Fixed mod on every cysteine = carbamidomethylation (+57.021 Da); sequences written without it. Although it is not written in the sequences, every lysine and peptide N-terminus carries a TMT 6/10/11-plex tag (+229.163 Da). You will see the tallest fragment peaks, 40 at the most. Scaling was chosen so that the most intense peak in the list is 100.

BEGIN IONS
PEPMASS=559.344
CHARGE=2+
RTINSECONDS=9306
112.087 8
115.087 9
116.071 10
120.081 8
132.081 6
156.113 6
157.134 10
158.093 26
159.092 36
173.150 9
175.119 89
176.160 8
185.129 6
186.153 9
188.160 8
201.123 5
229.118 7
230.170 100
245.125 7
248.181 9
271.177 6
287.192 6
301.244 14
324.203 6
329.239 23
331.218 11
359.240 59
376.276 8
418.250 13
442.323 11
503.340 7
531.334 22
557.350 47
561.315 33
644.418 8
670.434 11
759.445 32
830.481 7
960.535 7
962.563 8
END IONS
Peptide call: TSLLDALR (confidence 99%)
Calculated monoisotopic mass: 1116.6706 Da
Matched intensity: 54%
Bond coverage: 7 of 7
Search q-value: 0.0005
Precursor neutral mass: 1116.673 Da
Assigned peaks: 175.119 -> y1 | 359.240 -> y3 | 331.218 -> b1 | 418.250 -> b2 | 531.334 -> b3 | 644.418 -> b4 | 759.445 -> b5 | 830.481 -> b6 | 158.093 -> y1-NH3 | 271.177 -> y2-NH3 | 503.340 -> a3 | 112.087 -> imm(R-NH3) | 230.170 -> whole tag

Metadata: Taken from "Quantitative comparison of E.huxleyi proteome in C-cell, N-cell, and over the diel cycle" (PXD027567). This sample is of Emiliania huxleyi origin. Enzymatic digestion was performed using trypsin. Peptides were fragmented with HCD and the spectra were recorded on Q Exactive HF.